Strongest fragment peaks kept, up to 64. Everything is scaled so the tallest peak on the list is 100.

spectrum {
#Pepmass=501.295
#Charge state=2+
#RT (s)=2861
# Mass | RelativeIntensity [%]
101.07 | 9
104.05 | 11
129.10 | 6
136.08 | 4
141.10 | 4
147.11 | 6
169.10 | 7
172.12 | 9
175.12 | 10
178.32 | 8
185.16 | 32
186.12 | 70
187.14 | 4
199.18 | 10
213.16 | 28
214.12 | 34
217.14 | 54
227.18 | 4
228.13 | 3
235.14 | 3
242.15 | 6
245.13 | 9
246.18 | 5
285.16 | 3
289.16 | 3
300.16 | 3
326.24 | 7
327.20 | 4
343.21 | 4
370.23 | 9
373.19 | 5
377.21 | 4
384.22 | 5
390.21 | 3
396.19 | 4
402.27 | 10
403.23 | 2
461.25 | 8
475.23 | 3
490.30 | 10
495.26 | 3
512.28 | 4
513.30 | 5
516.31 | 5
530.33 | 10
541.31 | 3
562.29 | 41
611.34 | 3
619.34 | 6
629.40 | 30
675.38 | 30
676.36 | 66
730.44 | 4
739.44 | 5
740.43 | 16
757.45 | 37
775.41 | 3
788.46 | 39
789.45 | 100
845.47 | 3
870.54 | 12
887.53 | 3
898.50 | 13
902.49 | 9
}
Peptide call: MLQVQGVVK (confidence 99%)
Elemental formula: C44H80N12O12S
Calculated monoisotopic mass: 1000.5739 Da
Matched intensity: 26%
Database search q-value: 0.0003
Precursor neutral mass: 1000.575 Da
Residues whose order the peaks leave open: G6-V7
Marked peaks:
  101.07 imm. Q
  104.05 imm. M
  129.10 y1-H2O
  147.11 y1
  217.14 a2
  245.13 b2
  246.18 y2
  285.16 internal VQG
  373.19 b3
  402.27 y4
  513.30 y5-NH3
  530.33 y5
  629.40 y6
  740.43 y7-NH3
  757.45 y7
  870.54 y8
Probable co-eluting peptide: NVIGEITTR (2+, m/z 501.78): y1 175.12, b2 214.12, b3 327.20, y3 377.21, b4 384.22, y4 490.30, y5 619.34, y6 676.36, y7 789.45

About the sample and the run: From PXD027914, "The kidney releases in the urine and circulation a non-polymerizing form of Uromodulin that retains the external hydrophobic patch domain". Experimental condition: organism: Homo sapiens; method: Orbitrap Fusion Lumos, trypsin digest, EThcD. The digestion used trypsin. Precursors were fragmented using HCD.